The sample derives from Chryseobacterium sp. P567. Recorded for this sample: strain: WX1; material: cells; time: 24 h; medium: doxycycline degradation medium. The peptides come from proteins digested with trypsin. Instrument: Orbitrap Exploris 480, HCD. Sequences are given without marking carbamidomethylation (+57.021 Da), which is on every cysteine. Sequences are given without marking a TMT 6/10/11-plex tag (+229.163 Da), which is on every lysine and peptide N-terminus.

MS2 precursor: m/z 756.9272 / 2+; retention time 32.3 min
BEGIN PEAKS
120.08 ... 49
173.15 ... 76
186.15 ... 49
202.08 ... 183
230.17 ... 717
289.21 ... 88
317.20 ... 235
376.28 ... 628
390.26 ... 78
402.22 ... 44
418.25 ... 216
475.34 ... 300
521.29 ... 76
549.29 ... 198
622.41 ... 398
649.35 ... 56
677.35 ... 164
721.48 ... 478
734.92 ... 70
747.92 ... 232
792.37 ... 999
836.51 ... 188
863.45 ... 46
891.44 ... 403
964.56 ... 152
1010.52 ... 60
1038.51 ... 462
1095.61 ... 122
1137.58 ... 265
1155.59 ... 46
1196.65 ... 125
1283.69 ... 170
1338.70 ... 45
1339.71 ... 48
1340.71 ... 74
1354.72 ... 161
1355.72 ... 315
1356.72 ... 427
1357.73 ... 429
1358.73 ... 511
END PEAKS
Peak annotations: {"376.28": "y1", "475.34": "y2", "622.41": "y3", "721.48": "y4", "836.51": "y5", "964.56": "y6", "1095.61": "y7", "1196.65": "y8", "317.20": "b1", "418.25": "b2", "549.29": "b3", "677.35": "b4", "792.37": "b5", "891.44": "b6", "1038.51": "b7", "1137.58": "b8", "289.21": "a1", "390.26": "a2", "521.29": "a3", "649.35": "a4", "863.45": "a6", "1010.52": "a7", "747.92": "precursor-H2O++", "120.08": "imm(F)", "230.17": "cleaved tag"}
Candidate sequences:
#1 STMQDVFVK: secure, 99%
Mods: only the fixed ones; Chemical formula: C62[13C]8H115N13[15N]2O19S; Calculated monoisotopic mass: 1511.8423 Da; Precursor mass error: -1.7 ppm; Share of listed intensity explained: 72%; Bonds covered: 8 of 8; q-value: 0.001; Measured neutral mass: 1511.840 Da; Order not fixed by the main ion series: none